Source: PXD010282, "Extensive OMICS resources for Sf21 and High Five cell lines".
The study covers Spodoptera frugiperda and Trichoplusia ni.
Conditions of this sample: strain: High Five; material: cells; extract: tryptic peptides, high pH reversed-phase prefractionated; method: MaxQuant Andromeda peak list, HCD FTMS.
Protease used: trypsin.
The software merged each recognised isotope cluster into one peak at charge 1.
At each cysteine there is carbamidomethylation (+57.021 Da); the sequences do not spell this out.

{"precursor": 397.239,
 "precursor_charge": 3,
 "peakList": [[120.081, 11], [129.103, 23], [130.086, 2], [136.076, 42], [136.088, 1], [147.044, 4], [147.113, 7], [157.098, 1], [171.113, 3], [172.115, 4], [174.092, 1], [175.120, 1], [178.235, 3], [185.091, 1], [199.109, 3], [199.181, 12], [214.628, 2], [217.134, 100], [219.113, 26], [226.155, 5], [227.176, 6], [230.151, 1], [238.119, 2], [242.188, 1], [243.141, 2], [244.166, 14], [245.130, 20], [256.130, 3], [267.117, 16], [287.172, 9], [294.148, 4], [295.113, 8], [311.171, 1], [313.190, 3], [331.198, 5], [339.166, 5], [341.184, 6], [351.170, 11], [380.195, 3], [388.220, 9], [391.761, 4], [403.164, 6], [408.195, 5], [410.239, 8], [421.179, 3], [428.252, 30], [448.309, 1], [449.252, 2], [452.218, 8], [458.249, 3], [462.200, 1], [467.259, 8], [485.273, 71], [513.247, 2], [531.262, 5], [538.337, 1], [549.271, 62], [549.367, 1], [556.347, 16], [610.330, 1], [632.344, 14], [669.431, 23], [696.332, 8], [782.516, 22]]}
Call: YMIIIKPSPK
Reliability: 0.99
Modified residues: none | Monoisotopic mass: 1188.6941 Da | Explained intensity: 34% | Cleavages seen: 8 of 9 | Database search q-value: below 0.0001 | From protein: Myb-like protein W (LOC113493829, A0A7E5VHD0) | Protein's organism: Trichoplusia ni | Measured neutral mass: 1188.695 Da | Residues the ladder does not order: Y1-M2
Ion assignments:
m/z 129.103: y1-H2O
m/z 130.086: y1-NH3
m/z 136.076: imm Y
m/z 147.113: y1
m/z 157.098: y3-H2O 2+
m/z 214.628: y4 2+
m/z 226.155: y2-H2O
m/z 244.166: y2
m/z 267.117: a2
m/z 295.113: b2
m/z 313.190: y3-H2O
m/z 331.198: y3
m/z 391.761: y7 2+
m/z 408.195: b3
m/z 410.239: y4-H2O
m/z 428.252: y4
m/z 448.309: y8 2+
m/z 538.337: y5-H2O
m/z 556.347: y5
m/z 669.431: y6
m/z 782.516: y7